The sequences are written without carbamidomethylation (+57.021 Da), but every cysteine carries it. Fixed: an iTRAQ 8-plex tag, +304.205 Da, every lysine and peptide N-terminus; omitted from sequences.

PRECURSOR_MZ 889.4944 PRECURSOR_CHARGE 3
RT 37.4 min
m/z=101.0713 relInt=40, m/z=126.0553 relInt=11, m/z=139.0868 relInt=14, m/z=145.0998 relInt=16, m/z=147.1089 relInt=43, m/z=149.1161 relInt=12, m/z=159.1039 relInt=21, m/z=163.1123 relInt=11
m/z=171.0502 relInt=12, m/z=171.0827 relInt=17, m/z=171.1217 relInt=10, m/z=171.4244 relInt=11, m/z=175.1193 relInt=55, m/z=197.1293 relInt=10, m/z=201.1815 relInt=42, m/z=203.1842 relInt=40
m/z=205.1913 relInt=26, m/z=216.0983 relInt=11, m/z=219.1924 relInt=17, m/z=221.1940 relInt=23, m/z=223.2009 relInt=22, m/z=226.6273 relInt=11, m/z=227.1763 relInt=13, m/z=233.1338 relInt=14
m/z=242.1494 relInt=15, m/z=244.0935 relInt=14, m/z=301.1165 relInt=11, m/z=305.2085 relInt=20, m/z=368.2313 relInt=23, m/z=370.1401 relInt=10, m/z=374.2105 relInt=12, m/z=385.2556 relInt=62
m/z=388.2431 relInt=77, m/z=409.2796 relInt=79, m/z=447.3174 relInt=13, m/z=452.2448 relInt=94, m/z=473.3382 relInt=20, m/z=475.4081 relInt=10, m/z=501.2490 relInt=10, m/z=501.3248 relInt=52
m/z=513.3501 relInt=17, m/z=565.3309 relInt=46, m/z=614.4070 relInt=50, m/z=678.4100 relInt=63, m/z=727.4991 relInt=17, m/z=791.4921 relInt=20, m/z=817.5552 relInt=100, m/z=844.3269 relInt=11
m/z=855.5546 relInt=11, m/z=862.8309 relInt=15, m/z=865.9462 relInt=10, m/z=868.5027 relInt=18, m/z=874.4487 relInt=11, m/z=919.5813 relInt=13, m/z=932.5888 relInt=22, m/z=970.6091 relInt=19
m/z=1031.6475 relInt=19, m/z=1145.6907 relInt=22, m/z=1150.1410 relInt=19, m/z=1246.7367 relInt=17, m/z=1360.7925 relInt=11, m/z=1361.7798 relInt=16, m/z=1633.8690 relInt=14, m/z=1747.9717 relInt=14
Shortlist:
#1 M[Oxidation]ILIQDGSQNTNVDKPLR - 99%
Mods: oxidation on M1
Elemental formula: C100[13C]14H196N32[15N]2O36S
Matched intensity: 48%
Bond coverage: 13 of 17
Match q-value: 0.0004
Measured neutral mass: 2665.461 Da
Order not fixed by the main ion series: D6-Q9, P16-L17
Peak identities: 175.1193 -> y1; 385.2556 -> y3; 817.5552 -> y4; 409.2796 -> y4 2+; 932.5888 -> y5; 1031.6475 -> y6; 1145.6907 -> y7; 1246.7367 -> y8; 1360.7925 -> y9; 874.4487 -> y13 2+; 452.2448 -> b1; 565.3309 -> b2; 678.4100 -> b3; 791.4921 -> b4; 368.2313 -> y3-NH3; 865.9462 -> y13-NH3 2+; 727.4991 -> b4-CH4SO; 855.5546 -> b5-CH4SO; 216.0983 -> int(SQ); 227.1763 -> int(IL); 242.1494 -> int(IQ); 244.0935 -> int(QD); 101.0713 -> immonium Q

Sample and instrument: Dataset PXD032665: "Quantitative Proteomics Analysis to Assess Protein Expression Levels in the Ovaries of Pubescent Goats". Sample from Capra hircus. Sample conditions: strain: Anhui white goat; material: ovary; itraq mix: prepubertal and pubertal ovaries. Proteolysis was carried out with trypsin. Acquired on Q Exactive HF.